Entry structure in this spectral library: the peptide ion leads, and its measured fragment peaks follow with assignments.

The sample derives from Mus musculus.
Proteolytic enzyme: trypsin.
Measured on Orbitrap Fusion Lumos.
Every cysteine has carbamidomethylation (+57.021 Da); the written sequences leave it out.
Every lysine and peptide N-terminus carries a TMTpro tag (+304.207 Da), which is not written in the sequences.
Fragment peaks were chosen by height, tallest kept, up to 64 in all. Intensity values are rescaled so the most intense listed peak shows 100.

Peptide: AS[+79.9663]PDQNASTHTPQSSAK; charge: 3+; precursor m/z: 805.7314
m=110.071 h=21 = imm(H)
m=211.119 h=4 = int. TH-CO
m=226.118 h=6 = int. PQ
m=230.170 h=13
m=239.114 h=11 = int. TH
m=305.214 h=8 = tag ion
m=348.256 h=5 = a1
m=376.251 h=11 = b1
m=445.273 h=39 = b2-H3PO4
m=451.320 h=22 = y1
m=461.270 h=6 = y6(2+)
m=463.283 h=6
m=499.219 h=5
m=522.357 h=12 = y2
m=538.352 h=4
m=609.389 h=14 = y3
m=639.313 h=4
m=657.352 h=10 = b4-H3PO4
m=675.362 h=4
m=675.839 h=5
m=683.309 h=5
m=689.837 h=4
m=692.369 h=4
m=693.850 h=4
m=696.420 h=28 = y4
m=697.307 h=4 = b10(2+)
m=707.847 h=4
m=755.328 h=9 = b4
m=765.411 h=4
m=766.409 h=9
m=785.410 h=8 = b5-H3PO4
m=799.727 h=4 = p-H2O(3+)
m=807.453 h=5 = y5-NH3
m=824.478 h=6 = y5
m=883.387 h=5 = b5
m=899.453 h=12 = b6-H3PO4
m=903.520 h=4 = y6-H2O
m=920.528 h=6
m=921.531 h=100 = y6
m=970.489 h=13 = b7-H3PO4
m=997.429 h=4 = b6
m=1022.578 h=16 = y7
m=1056.518 h=7
m=1067.464 h=9
m=1137.488 h=4 = b8-H2O
m=1140.558 h=9
m=1140.624 h=6
m=1157.566 h=10
m=1220.524 h=8
m=1238.534 h=7 = b9-H2O
m=1240.553 h=4
m=1267.635 h=7
m=1294.626 h=7
m=1368.680 h=10
m=1375.594 h=4 = b10-H2O
m=1396.676 h=13 = b11-H3PO4
m=1854.920 h=5 = y15-H2O
m=1872.934 h=5 = y15
m=2125.045 h=6
m=2143.060 h=17
m=2161.074 h=20
m=2179.085 h=5
m=2298.187 h=12
m=2316.196 h=13
Estimated confidence: 0.99